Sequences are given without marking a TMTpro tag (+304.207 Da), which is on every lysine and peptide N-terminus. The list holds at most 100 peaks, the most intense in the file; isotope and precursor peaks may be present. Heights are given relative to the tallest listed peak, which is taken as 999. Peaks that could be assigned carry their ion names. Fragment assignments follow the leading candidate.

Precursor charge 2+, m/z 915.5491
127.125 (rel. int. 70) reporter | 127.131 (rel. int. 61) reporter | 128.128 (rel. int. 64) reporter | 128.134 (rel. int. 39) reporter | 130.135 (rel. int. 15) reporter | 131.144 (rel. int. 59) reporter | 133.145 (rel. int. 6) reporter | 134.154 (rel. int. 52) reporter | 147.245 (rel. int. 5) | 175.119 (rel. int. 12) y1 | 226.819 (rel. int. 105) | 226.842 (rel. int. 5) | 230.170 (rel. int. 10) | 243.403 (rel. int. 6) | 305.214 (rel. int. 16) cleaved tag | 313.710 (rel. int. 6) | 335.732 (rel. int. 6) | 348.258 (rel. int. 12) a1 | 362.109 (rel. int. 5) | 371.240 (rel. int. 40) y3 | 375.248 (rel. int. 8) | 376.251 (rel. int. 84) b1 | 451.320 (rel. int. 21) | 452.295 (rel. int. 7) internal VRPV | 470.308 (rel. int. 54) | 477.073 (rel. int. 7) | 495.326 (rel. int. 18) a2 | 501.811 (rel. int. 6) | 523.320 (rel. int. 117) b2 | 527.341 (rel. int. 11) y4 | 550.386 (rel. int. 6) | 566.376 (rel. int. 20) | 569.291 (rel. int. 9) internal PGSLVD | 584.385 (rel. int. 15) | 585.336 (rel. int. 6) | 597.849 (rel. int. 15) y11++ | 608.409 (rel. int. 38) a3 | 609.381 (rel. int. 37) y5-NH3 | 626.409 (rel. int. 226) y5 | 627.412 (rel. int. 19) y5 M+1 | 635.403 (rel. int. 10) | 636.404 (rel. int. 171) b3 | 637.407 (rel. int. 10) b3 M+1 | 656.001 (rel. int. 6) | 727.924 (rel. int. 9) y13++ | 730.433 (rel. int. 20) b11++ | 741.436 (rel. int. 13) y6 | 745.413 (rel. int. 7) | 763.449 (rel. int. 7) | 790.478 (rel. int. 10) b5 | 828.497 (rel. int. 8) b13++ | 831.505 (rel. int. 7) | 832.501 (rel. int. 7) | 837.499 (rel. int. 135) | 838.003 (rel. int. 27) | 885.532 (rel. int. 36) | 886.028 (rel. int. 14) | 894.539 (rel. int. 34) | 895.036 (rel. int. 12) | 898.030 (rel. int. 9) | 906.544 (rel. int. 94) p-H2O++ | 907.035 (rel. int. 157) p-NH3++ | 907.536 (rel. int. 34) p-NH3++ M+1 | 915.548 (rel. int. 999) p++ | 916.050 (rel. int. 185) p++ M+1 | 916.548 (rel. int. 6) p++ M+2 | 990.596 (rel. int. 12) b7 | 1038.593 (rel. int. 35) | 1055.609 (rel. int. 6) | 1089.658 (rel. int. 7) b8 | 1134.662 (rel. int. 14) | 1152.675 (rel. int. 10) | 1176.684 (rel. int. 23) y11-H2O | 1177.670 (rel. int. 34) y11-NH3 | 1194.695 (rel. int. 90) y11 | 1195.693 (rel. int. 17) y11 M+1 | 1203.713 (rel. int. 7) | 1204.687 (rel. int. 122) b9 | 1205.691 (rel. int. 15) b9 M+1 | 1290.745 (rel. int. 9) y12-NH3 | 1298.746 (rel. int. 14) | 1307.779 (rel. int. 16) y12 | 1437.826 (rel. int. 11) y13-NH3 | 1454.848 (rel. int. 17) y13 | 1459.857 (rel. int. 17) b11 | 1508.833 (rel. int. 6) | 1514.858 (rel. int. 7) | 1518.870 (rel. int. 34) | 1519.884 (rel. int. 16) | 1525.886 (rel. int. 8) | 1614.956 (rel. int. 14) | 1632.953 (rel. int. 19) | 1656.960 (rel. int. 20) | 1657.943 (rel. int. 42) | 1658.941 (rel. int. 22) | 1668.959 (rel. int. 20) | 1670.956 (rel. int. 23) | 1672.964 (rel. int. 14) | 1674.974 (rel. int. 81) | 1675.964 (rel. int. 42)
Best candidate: AFLPGSLVDVRPVR, probability 99%
PTMs: only the fixed ones
Calculated mass: 1829.0848 Da
Precursor mass error: -0.6 ppm
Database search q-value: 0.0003
Neutral mass: 1829.084 Da
Order not shown by the fragments: P4-G5, S6-L7, P12-V13

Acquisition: Enzyme used for proteolysis: trypsin. Data acquired on Orbitrap Fusion Lumos.